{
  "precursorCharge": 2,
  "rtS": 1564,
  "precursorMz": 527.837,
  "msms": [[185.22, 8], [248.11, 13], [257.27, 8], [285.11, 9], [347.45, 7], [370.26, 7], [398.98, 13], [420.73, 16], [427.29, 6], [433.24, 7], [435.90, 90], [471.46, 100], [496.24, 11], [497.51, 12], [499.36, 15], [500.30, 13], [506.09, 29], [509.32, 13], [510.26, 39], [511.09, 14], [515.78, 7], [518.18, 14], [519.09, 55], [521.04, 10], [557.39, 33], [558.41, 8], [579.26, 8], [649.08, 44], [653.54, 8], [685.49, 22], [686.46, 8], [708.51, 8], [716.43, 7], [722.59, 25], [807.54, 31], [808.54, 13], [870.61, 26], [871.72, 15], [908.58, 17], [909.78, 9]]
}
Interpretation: IAGQKPIVTK, 0.99
Mods: none
Matched intensity: 59%
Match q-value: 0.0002
Protein: Large ribosomal subunit protein uL5 (rplE, A0A1E7YQZ6)
Taxon: Acidithiobacillus caldus
Observed mass: 1053.659 Da
Residues whose order the peaks leave open: G3-Q4, P6-I7
Ion assignments: b2 (185.22), y2 (248.11), y3 (347.45), b4 (370.26), y8 2+ (435.90), y9 2+ (471.46), prec-H2O 2+ (519.09), y5 (557.39), y5 isotope (558.41), y6 (685.49), y6 isotope (686.46), b7 (708.51), b8 (807.54), b8 isotope (808.54), y8 (870.61), y8 isotope (871.72), b9 (908.58), b9 isotope (909.78)

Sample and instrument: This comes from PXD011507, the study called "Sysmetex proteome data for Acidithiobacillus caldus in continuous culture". This one is from Acidithiobacillus caldus. Reference proteome of the acidophilic sulfur-oxidising bacterium Acidithiobacillus caldus grown axenically in continuous culture, part of a biomining project studying planktonic and biofilm cells of single and mixed acidophile cultures on chalcopyrite. Recorded for this sample: strain: DSM 8584; genome: GCF_000175575.2; setting: axenic continuous culture, 38 °C; medium: Mackintosh basal salt medium with 5 mM potassium tetrathionate, pH 2.0. Proteins were proteolysed with trypsin. Which instrument and fragmentation? LTQ Orbitrap Elite and CID. Fragment tolerance: 0.5 m/z.